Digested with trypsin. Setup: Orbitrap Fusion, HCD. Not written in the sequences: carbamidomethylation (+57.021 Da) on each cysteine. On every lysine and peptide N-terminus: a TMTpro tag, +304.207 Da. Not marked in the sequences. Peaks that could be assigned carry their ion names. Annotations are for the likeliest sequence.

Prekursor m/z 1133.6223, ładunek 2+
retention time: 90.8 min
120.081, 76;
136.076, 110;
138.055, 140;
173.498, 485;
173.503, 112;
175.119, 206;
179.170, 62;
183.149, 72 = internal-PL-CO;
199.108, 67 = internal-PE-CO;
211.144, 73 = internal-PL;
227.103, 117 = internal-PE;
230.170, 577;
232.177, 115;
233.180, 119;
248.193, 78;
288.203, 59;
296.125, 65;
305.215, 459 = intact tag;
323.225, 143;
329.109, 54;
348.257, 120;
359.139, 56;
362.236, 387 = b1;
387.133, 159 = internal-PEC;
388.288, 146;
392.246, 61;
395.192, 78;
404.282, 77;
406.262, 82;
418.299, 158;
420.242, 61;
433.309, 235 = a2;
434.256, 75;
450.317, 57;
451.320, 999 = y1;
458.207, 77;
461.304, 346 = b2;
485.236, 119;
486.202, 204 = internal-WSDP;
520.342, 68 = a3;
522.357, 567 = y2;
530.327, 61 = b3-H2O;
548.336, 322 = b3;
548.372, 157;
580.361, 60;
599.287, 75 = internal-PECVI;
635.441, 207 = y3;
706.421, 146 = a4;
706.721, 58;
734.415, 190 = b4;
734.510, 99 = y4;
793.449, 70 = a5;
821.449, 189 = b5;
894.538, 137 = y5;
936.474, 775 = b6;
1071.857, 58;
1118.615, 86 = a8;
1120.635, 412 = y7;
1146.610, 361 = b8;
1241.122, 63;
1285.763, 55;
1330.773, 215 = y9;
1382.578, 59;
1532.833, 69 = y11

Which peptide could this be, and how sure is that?
* GVSWSDPLPECVIAK (99%)

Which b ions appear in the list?
b1, b2, b3, b4, b5, b6 and b8.